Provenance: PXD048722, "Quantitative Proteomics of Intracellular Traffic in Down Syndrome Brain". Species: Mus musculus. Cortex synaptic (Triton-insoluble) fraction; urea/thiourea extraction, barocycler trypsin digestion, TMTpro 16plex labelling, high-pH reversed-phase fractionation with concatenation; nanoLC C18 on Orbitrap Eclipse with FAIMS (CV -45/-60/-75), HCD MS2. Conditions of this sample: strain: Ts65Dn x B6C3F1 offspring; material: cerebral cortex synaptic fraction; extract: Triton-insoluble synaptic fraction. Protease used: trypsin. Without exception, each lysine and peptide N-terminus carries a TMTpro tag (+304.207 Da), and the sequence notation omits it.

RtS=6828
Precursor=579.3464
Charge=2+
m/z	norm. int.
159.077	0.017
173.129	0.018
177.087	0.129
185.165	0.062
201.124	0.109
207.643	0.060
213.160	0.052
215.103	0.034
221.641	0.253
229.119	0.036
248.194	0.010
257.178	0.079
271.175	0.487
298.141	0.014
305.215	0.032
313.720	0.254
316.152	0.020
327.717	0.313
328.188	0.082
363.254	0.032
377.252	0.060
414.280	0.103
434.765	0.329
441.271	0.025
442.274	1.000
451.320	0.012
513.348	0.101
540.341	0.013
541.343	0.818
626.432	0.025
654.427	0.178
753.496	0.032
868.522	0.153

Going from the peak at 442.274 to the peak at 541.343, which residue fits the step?
The difference is 99.069, which corresponds to valine (V), residue mass 99.068.

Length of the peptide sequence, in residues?
Peptide length = 8 residues.

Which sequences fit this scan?
HVIVDLSA (confident)

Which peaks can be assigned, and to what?
442.274 is b1; 541.343 is b2; 434.765 is b5^2+; 654.427 is b3; 868.522 is b5; 177.087 is y2; 201.124 is int LS; 414.280 is a1; 513.348 is a2; 328.188 is int IVD; 185.165 is int VI-28; 377.252 is b4^2+; 213.160 is int VI; 229.119 is int DL; 215.103 is int VD; 305.215 is tag ion; 753.496 is b4; 441.271 is int IVDL; 626.432 is a3; 316.152 is int DLS; 173.129 is int LS-28; 159.077 is y2-18; 298.141 is int DLS-18

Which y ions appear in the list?
y2.